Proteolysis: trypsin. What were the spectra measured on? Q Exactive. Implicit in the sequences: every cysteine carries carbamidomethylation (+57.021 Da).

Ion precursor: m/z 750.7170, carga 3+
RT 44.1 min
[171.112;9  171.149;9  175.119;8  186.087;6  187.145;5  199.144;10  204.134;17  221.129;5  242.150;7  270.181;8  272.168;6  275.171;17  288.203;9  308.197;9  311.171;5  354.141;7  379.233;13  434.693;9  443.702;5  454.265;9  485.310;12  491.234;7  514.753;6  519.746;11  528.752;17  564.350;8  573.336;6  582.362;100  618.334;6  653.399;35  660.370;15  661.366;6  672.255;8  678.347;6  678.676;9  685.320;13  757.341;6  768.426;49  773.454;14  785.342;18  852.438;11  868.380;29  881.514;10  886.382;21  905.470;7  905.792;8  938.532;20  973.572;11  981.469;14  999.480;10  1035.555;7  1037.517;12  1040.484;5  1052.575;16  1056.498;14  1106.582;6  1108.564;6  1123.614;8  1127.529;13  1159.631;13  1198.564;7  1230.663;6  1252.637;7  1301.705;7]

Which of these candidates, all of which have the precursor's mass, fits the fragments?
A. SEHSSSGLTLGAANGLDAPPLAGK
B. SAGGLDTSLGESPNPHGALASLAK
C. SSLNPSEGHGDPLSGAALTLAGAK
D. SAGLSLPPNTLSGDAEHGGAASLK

A; SEHSSSGLTLGAANGLDAPPLAGK. Number of matched b and y ions: 21 for A, 0 for B, 2 for C and 0 for D.

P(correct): 99%
Ions assigned: y2 = 204.134; y3 = 275.171; y5 = 485.310; y6 = 582.362; y7 = 653.399; y8 = 768.426; y9 = 881.514; y10 = 938.532; y11 = 1052.575; y12 = 1123.614; b3 = 354.141; b7 = 672.255; b8 = 785.342; b9 = 886.382; b9²⁺ = 443.702; b10 = 999.480; b11 = 1056.498; b11²⁺ = 528.752; b12 = 1127.529; b13 = 1198.564; b15²⁺ = 685.320; y11-NH3 = 1035.555; y12-NH3 = 1106.582; b9-H2O = 868.380; b9-H2O²⁺ = 434.693; b10-H2O = 981.469; b10-H2O²⁺ = 491.234; b11-H2O²⁺ = 519.746; int(GL) = 171.112; int(AN) = 186.087; int(LGA) = 242.150; int(PPL) = 308.197; int(APPL) = 379.233